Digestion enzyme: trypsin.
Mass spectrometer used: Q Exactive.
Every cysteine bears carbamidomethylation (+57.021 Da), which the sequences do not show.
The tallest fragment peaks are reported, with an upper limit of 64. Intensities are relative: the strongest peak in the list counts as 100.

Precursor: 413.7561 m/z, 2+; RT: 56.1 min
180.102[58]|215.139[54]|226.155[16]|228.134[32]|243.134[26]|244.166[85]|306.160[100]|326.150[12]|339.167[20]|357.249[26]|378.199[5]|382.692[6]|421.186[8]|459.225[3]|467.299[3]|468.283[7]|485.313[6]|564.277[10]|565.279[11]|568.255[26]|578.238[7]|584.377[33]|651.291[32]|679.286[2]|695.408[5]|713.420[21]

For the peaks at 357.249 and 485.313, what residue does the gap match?
Observed difference: 128.064. Matching residue: glutamine (Q). Residue mass: 128.059.

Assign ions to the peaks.
244.166 y2, 357.249 y3, 485.313 y4, 584.377 y5, 713.420 y6, 243.134 b2, 226.155 y2-H2O, 467.299 y4-H2O, 468.283 y4-NH3, 695.408 y6-H2O, 215.139 a2, 228.134 int VQ

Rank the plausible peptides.
LEVQLPK (confidence 99%)